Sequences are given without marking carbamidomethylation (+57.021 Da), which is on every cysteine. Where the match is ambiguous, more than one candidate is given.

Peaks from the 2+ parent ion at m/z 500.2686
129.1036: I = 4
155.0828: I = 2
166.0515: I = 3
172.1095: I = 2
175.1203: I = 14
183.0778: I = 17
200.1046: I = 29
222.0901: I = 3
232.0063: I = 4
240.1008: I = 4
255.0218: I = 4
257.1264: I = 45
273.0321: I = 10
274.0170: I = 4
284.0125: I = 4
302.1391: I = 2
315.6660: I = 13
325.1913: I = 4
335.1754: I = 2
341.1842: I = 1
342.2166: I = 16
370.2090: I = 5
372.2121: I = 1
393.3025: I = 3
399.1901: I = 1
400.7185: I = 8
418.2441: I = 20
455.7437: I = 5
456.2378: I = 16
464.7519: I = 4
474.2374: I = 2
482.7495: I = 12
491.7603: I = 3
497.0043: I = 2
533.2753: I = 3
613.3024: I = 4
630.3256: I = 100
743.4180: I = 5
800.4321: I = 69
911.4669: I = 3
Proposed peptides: {"AQGLPDKDR": 0.99}
Modified residues: none | Formula: C41H70N14O15 | Backbone bonds with an ion: 7 of 8 | Taxon: Homo sapiens
Fragment assignments:
129.1036: I = 4 ?
155.0828: I = 2 ?
166.0515: I = 3 ?
172.1095: I = 2 a2
175.1203: I = 14 y1
183.0778: I = 17 b2-NH3
200.1046: I = 29 b2
222.0901: I = 3 ?
232.0063: I = 4 ?
240.1008: I = 4 b3-NH3
255.0218: I = 4 ?
257.1264: I = 45 b3
273.0321: I = 10 ?
274.0170: I = 4 ?
284.0125: I = 4 ?
302.1391: I = 2 ?
315.6660: I = 13 y5 2+
325.1913: I = 4 ?
335.1754: I = 2 ?
341.1842: I = 1 int PDK
342.2166: I = 16 a4
370.2090: I = 5 b4
372.2121: I = 1 y6 2+
393.3025: I = 3 ?
399.1901: I = 1 ?
400.7185: I = 8 y7 2+
418.2441: I = 20 y3
455.7437: I = 5 y8-H2O 2+
456.2378: I = 16 y8-NH3 2+
464.7519: I = 4 y8 2+
474.2374: I = 2 ?
482.7495: I = 12 ?
491.7603: I = 3 prec-NH3 2+
497.0043: I = 2 ?
533.2753: I = 3 y4
613.3024: I = 4 y5-NH3
630.3256: I = 100 y5
743.4180: I = 5 ?
800.4321: I = 69 y7
911.4669: I = 3 y8-NH3

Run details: Sample species: Homo sapiens. The protease used was trypsin. Fragmentation: HCD.